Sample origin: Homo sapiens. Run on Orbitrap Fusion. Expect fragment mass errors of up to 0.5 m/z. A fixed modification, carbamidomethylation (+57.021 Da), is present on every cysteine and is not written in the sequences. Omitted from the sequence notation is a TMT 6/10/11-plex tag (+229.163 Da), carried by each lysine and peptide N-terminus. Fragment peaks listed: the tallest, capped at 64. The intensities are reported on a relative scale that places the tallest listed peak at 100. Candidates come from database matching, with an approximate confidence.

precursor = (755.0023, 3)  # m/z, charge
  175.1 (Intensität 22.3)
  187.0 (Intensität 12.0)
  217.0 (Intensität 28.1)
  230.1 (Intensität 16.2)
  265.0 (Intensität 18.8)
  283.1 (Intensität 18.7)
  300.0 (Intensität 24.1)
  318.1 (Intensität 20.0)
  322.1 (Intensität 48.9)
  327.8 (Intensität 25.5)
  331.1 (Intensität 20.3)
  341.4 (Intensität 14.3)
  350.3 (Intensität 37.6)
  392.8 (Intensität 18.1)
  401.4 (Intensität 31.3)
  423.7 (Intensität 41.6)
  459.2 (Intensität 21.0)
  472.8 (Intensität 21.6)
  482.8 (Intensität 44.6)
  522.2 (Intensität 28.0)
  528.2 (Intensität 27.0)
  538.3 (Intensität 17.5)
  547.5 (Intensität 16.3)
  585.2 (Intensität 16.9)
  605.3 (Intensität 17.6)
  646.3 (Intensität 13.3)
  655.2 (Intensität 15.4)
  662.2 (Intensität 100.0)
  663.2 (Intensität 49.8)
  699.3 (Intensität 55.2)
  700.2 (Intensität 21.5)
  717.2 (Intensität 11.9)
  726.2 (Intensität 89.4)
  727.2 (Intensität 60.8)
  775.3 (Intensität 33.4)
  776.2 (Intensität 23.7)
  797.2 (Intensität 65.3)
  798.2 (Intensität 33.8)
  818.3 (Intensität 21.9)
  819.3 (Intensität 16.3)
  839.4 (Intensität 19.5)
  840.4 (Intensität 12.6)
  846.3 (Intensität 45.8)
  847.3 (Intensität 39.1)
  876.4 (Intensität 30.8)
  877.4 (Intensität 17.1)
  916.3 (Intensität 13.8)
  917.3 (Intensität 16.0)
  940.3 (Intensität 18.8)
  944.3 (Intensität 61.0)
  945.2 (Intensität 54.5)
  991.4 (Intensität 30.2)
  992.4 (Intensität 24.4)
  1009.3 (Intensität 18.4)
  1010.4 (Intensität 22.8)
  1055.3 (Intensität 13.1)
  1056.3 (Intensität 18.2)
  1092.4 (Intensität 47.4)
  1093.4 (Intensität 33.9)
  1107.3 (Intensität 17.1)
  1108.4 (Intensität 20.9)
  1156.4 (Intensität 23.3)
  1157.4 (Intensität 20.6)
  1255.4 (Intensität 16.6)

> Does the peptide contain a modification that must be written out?
Yes, the peptide is modified: phosphorylation on S3 and oxidation on M13.

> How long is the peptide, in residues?
The peptide is 17 residues long.

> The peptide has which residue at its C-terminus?
R (arginine).

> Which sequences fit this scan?
TQS[+79.9663]GNFYTDTLGM[+15.9949]AEFR
Estimated confidence: secure

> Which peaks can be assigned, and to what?
y1: 175.1
y2: 322.1
y4: 522.2
y6: 726.2
y7: 839.4
y8: 940.3
y9: 1055.3
y10: 1156.4
b1: 331.1
b2: 459.2
b5: 797.2
b6: 944.3
b6²⁺: 472.8
b7: 1107.3
b9²⁺: 662.2
b4-H3PO4: 585.2
b5-H3PO4: 699.3
b6-H3PO4: 846.3
b7-H3PO4: 1009.3
a4: 655.2
a6: 916.3
b3-H3PO4 or y9²⁺: 528.2
b5-H3PO4 isotope: 700.2
b5 isotope: 798.2
y7 isotope: 840.4
y10 isotope: 1157.4

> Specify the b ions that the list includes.
b1, b2, b5, b6, b7 and b9.

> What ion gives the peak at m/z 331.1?
Identity of m/z 331.1: b1 - the first residue (T), charge 1+.

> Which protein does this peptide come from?
Liprin-beta-2 (PPFIBP2, Q8ND30), residues 510 to 526.